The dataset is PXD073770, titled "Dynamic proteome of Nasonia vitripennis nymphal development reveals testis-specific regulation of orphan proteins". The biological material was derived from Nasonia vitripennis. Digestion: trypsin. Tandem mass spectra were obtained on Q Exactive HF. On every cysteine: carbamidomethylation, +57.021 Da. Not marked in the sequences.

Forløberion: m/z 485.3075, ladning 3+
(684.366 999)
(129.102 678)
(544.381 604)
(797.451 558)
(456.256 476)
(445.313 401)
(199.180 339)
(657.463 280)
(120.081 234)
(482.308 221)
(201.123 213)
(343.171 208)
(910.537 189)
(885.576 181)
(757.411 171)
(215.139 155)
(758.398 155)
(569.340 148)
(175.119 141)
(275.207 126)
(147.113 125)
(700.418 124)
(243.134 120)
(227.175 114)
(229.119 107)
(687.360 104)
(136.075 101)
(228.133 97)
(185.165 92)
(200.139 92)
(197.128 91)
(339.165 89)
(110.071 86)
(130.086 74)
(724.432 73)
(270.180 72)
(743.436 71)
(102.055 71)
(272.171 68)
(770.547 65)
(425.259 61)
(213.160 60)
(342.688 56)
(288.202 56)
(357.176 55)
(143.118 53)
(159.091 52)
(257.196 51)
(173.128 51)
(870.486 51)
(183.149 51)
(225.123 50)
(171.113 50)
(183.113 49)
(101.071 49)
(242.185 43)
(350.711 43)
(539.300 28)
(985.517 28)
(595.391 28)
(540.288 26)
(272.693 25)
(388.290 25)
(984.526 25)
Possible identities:
  RADLIDLLVGLKK (0.99)
Modifications: none; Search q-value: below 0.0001; From protein: Cytochrome P450 (100118363, A0A7M6UGE1); Protein positions: 274-286; Protein's organism: Nasonia vitripennis
Labelled peaks: 129.102 -> y1-H2O+ | 130.086 -> y1-NH3+ | 143.118 -> internal-GL-CO | 147.113 -> y1+ | 171.113 -> internal-GL | 185.165 -> internal-LV-CO | 199.180 -> internal-LI-CO | 201.123 -> internal-DL-CO | 213.160 -> internal-LV | 227.175 -> internal-LI | 229.119 -> internal-DL | 242.185 -> internal-LK | 257.196 -> y2-H2O+ | 270.180 -> internal-LVG | 272.693 -> y5++ | 275.207 -> y2+ | 342.688 -> b6++ | 343.171 -> b3+ | 388.290 -> y3+ | 445.313 -> y4+ | 456.256 -> b4+ | 544.381 -> y5+ | 569.340 -> b5+ | 657.463 -> y6+ | 684.366 -> b6+ | 770.547 -> y7+ | 797.451 -> b7+ | 885.576 -> y8+ | 910.537 -> b8+